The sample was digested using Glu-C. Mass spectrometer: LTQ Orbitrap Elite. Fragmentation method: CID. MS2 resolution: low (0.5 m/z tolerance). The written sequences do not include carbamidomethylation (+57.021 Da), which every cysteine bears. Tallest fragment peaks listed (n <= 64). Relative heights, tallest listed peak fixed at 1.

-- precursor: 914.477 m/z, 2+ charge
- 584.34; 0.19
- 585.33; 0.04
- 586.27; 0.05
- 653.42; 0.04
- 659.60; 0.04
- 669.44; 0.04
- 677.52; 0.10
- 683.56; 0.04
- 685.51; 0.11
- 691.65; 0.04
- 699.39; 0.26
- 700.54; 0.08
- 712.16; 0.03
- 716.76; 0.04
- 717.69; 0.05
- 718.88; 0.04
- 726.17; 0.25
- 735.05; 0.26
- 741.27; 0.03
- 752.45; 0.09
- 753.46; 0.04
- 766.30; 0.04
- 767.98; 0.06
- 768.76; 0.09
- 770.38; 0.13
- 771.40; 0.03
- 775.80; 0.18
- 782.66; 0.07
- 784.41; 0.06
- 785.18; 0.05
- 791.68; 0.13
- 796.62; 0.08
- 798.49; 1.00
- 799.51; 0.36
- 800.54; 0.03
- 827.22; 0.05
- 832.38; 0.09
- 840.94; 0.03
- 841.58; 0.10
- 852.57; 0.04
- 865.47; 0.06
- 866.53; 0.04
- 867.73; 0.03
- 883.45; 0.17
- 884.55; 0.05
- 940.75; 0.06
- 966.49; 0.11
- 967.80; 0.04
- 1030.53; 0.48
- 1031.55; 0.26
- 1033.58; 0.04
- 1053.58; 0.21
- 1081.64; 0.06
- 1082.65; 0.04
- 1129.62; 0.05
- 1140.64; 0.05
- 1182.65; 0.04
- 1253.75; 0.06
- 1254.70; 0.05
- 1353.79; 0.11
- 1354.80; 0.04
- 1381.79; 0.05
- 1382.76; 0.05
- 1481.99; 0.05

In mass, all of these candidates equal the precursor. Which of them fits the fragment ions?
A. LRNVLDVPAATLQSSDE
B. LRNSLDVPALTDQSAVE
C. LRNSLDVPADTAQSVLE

C

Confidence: 0.99
Annotation: 584.34: b(5), 585.33: b(5) isotope, 699.39: b(6), 700.54: b(6) isotope, 735.05: b(14)^2+, 770.38: a(7), 798.49: b(7), 799.51: b(7) isotope, 966.49: b(9), 1030.53: y(10), 1031.55: y(10) isotope, 1053.58: a(10), 1081.64: b(10), 1082.65: b(10) isotope, 1129.62: y(11), 1182.65: b(11), 1253.75: b(12), 1254.70: b(12) isotope, 1381.79: b(13), 1382.76: b(13) isotope